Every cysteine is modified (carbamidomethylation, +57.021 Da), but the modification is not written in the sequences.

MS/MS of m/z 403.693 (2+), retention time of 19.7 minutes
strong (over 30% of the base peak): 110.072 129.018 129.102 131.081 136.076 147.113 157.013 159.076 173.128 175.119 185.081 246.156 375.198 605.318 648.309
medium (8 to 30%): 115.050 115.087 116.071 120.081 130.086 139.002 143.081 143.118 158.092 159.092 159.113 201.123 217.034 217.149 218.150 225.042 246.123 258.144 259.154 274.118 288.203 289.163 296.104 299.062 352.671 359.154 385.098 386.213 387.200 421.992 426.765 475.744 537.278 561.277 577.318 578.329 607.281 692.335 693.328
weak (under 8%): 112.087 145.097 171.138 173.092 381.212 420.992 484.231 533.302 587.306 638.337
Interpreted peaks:
* 175.119 = y1
* 246.156 = y2
* 375.198 = y3
* 561.277 = y4
* 648.309 = y5
* 159.076 = b2
* 158.092 = y1-NH3
* 131.081 = a2
* 112.087 = imm R-NH3
* 159.092 = imm W
Candidate peptides:
1) SASWEAR	0.99
Modified residues: none
Calculated monoisotopic mass: 805.3719 Da
Protein's organism: Phaffia rhodozyma
Observed mass: 805.371 Da
Stretches of unproven order: S1-A2

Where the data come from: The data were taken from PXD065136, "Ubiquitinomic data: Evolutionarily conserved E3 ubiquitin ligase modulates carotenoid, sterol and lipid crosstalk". Organism: Phaffia rhodozyma. Experimental condition: strain: CBS 6938; material: cells; time: 12 h culture; extract: K-ε-GG ubiquitin remnant peptide enrichment. Digest: trypsin. The spectra come from Q Exactive HF-X, and fragmentation was by HCD.